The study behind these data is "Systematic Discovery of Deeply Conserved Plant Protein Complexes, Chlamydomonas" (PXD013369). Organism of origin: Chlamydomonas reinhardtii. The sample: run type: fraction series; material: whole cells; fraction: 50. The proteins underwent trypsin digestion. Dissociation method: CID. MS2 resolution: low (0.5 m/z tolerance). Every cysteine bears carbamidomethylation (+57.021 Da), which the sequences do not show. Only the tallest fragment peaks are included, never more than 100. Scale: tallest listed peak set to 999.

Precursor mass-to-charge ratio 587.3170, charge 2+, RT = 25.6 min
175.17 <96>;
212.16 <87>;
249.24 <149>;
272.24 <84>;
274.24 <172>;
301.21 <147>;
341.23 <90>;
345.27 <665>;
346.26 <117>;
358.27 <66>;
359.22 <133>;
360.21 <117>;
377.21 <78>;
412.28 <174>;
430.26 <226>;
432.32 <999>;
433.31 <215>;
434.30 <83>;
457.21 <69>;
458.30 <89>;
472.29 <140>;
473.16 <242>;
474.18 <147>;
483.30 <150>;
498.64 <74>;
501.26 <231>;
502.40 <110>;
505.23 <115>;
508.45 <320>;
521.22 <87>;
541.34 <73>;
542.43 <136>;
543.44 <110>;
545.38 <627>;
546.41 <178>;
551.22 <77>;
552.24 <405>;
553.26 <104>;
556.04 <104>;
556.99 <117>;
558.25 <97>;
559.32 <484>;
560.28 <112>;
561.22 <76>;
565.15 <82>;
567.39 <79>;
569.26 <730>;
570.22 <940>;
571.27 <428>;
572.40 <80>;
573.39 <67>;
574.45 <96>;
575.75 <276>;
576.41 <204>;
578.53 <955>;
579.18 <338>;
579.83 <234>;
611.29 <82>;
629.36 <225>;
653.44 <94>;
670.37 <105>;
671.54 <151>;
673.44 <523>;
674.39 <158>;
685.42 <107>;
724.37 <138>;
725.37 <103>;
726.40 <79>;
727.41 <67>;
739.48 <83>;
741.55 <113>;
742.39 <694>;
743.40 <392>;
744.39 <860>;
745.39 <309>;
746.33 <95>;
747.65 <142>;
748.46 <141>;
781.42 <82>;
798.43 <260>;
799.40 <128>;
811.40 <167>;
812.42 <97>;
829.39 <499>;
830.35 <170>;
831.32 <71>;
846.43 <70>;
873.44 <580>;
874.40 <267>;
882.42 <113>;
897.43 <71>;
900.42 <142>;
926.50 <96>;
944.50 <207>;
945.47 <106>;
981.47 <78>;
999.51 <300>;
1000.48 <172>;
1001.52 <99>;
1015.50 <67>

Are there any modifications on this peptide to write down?
No, there is none to report.

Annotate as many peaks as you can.
y1: 175.17
b3-H2O: 212.16
y2: 274.24
b4: 301.21
y3: 345.27
b5-H2O: 412.28
b5: 430.26
y4: 432.32
y4 iso1: 433.31
b6-H2O: 483.30
b6: 501.26
y10(2+): 508.45
y5: 545.38
y5 iso1: 546.41
precursor-H2O(2+): 578.53
b7-H2O: 611.29
b7: 629.36
y6: 673.44
y6 iso1: 674.39
b8-H2O: 724.37
b8: 742.39
b8 iso1: 743.40
y7: 744.39
y7 iso1: 745.39
b9-H2O: 811.40
b9: 829.39
b9 iso1: 830.35
y8: 873.44
y8 iso1: 874.40
b10-H2O: 882.42
b10: 900.42
y9-H2O: 926.50
y9: 944.50
y9 iso1: 945.47
b11-H2O: 981.47
b11: 999.51
b11 iso1: 1000.48
y10: 1015.50

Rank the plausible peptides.
ASAAEAQLSAVR, 99%

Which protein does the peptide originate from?
Uncharacterized protein (CHLRE_07g336750v5, A0A2K3DKA0), residues 141 to 152.